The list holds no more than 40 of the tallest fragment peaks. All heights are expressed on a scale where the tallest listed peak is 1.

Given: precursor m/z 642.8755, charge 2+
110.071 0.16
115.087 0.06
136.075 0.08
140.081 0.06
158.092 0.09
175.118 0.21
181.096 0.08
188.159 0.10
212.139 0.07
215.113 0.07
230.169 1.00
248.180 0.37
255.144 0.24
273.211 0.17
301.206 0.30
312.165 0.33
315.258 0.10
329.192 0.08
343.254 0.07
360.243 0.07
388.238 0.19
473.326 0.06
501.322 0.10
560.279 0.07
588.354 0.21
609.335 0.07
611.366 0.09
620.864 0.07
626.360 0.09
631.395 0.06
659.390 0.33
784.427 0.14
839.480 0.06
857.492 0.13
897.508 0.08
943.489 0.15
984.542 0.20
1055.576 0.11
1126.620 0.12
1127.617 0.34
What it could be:
- [+229.1629]-ASLSAPTVGPR - very high
Chemical formula: C53[13C]4H98N15[15N]O17 | Monoisotopic mass: 1283.7400 Da | Matched intensity: 66% | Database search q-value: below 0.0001 | Protein match: Non-structural maintenance of chromosomes element 3 homolog (Nsmce3, Q9CPR8) | Location: 44-54 | Protein's organism: Mus musculus
Peak assignments:
110.071 0.16 [unknown]
115.087 0.06 [unknown]
136.075 0.08 [unknown]
140.081 0.06 [unknown]
158.092 0.09 [y1-NH3]
175.118 0.21 [y1]
181.096 0.08 [unknown]
188.159 0.10 [unknown]
212.139 0.07 [unknown]
215.113 0.07 [unknown]
230.169 1.00 [tag ion]
248.180 0.37 [unknown]
255.144 0.24 [y2-NH3]
273.211 0.17 [a1]
301.206 0.30 [b1]
312.165 0.33 [y3-NH3]
315.258 0.10 [unknown]
329.192 0.08 [y3]
343.254 0.07 [unknown]
360.243 0.07 [a2]
388.238 0.19 [b2]
473.326 0.06 [a3]
501.322 0.10 [b3]
560.279 0.07 [unknown]
588.354 0.21 [b4]
609.335 0.07 [y6-NH3]
611.366 0.09 [unknown]
620.864 0.07 [unknown]
626.360 0.09 [y6]
631.395 0.06 [a5]
659.390 0.33 [b5]
784.427 0.14 [y8]
839.480 0.06 [b7-H2O]
857.492 0.13 [b7]
897.508 0.08 [y9]
943.489 0.15 [unknown]
984.542 0.20 [y10]
1055.576 0.11 [unknown]
1126.620 0.12 [unknown]
1127.617 0.34 [unknown]

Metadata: Sample origin: Mus musculus. Streptavidin pull-down of p110δ-AviTag or control from lysates; in-gel trypsin digestion; TMT10plex labelling; high-pH reversed-phase fractionation; nLC-MS/MS on Q Exactive Plus with HCD. Recorded for this sample: material: CD4+ T cell blasts; extract: streptavidin affinity purification; mixed: p110δ-AviTag vs control pull-down, unstimulated vs TCR-stimulated. The protein sample was treated with trypsin for digestion. The peptide ions were fragmented by HCD; the mass spectrometer was Q Exactive Plus.